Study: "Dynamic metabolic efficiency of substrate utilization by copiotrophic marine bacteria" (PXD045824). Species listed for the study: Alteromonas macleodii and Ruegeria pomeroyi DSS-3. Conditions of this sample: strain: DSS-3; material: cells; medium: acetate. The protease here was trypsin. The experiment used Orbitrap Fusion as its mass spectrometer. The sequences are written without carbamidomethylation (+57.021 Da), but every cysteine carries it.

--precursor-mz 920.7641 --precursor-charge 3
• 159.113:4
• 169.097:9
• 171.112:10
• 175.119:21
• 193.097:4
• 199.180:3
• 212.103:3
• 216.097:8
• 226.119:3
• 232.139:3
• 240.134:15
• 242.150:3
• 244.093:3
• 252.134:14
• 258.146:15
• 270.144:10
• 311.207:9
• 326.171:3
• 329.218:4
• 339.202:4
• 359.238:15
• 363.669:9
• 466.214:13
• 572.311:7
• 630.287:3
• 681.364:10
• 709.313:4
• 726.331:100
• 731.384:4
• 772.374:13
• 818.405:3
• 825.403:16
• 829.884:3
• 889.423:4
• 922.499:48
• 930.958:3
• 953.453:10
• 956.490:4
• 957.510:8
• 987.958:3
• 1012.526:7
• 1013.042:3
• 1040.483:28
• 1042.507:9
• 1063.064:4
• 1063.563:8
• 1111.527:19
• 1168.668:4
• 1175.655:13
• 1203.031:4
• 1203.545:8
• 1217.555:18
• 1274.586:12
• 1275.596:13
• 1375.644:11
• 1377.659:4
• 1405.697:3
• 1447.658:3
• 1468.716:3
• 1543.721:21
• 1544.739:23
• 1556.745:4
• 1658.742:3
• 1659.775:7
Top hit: IGSVGGESTNSLDPATYASQVPYHN[Ammonia-loss]GR
Probability correct: 0.70
Other contenders: anything else - 0.30
Fragment ions:
int(PA): 169.10
b2+: 171.11
y1+: 175.12
int(TN): 216.10
y2+: 232.14
b3-H2O+: 240.13
int(GGE): 244.09
int(PAT-H2O): 252.13
b3+: 258.15
int(PAT): 270.14
int(LDP): 326.17
b4-H2O+: 339.20
y6++: 363.67
y4+: 466.21
y6-NH3+: 709.31
y6+: 726.33
y14++: 772.37
y7+: 825.40
y15++: 829.88
y8+: 953.45
y9+: 1040.48
y10+: 1111.53
b13+: 1217.56
y11+: 1274.59
y11+ M+1: 1275.60
y12+: 1375.64
b16-H2O+: 1468.72
y14+: 1543.72
y15+: 1658.74